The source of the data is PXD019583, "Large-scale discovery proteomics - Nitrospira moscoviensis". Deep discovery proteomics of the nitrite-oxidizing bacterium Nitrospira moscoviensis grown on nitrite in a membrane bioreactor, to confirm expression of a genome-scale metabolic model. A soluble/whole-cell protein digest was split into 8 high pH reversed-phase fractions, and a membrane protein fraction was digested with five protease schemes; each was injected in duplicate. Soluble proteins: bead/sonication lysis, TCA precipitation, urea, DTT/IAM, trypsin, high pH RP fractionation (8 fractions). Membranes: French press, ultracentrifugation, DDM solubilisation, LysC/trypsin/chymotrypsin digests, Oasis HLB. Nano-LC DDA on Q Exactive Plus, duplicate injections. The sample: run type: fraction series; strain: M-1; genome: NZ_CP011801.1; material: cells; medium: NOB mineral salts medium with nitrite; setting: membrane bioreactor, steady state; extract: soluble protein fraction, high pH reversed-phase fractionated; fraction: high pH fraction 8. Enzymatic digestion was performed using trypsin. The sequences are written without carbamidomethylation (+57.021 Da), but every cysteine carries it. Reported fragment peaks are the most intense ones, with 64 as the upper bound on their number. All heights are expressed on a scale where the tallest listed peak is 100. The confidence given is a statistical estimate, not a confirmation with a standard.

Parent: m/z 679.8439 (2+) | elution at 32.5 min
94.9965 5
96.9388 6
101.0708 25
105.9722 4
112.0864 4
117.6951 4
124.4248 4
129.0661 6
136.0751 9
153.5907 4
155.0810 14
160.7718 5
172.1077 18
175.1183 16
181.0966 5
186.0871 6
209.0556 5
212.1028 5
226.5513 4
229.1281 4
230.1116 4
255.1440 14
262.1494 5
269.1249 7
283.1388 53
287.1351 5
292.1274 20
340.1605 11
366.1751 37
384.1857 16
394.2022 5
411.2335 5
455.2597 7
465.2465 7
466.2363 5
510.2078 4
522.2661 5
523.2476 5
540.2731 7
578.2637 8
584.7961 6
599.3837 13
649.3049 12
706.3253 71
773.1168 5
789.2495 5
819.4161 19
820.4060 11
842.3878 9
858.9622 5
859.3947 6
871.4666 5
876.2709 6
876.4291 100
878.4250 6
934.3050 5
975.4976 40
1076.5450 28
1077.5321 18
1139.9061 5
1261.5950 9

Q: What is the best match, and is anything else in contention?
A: PGQTVGIGAGQMSR (very strong)

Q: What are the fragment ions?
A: {"imm. Q": 101.0708, "imm. R-NH3": 112.0864, "int(GA)": 129.0661, "b2": 155.0810, "y1": 175.1183, "int(GQ)": 186.0871, "int(QT-H2O)": 212.1028, "int(QT)": 230.1116, "a3": 255.1440, "y2": 262.1494, "int(GQT-H2O)": 269.1249, "b3": 283.1388, "int(GQT)": 287.1351, "b4-H2O": 366.1751, "b4": 384.1857, "b5-H2O": 465.2465, "b6-H2O": 522.2661, "b6-NH3": 523.2476, "b6": 540.2731, "y5": 578.2637, "y6": 649.3049, "y7": 706.3253, "y8": 819.4161, "y9": 876.4291, "y10": 975.4976, "y11": 1076.5450}